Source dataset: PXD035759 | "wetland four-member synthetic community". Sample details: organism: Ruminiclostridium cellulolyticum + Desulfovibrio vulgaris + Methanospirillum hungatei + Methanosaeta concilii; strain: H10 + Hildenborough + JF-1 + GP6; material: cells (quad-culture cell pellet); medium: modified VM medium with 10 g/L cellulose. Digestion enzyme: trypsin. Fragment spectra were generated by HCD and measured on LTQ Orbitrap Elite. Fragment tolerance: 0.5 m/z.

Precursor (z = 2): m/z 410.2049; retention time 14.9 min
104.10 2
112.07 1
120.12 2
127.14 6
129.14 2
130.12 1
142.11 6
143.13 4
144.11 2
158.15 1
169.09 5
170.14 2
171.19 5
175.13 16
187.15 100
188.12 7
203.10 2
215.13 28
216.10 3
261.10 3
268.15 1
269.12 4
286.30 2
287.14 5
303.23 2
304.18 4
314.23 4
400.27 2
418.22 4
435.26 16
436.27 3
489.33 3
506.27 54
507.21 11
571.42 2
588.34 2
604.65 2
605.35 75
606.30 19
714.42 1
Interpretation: DVVAMER, 99%
Formula: C33H58N10O12S
Calculated monoisotopic mass: 818.3956 Da
Error: -0.5 ppm
Explained intensity: 84%
Cleavages seen: 5 of 6
Measured neutral mass: 818.395 Da
Residues whose order the peaks leave open: D1-V2
Identified fragments:
104.10 2 Imm-M
112.07 1 unknown
120.12 2 unknown
127.14 6 unknown
129.14 2 unknown
130.12 1 unknown
142.11 6 unknown
143.13 4 unknown
144.11 2 unknown
158.15 1 unknown
169.09 5 unknown
170.14 2 unknown
171.19 5 unknown
175.13 16 y1
187.15 100 a2
188.12 7 unknown
203.10 2 unknown
215.13 28 b2
216.10 3 unknown
261.10 3 unknown
268.15 1 unknown
269.12 4 unknown
286.30 2 unknown
287.14 5 y2-NH3
303.23 2 unknown
304.18 4 y2
314.23 4 b3
400.27 2 unknown
418.22 4 y3-NH3
435.26 16 y3
436.27 3 y3 13C
489.33 3 y4-NH3
506.27 54 y4
507.21 11 y4 13C
571.42 2 unknown
588.34 2 y5-NH3
604.65 2 unknown
605.35 75 y5
606.30 19 y5 13C
714.42 1 unknown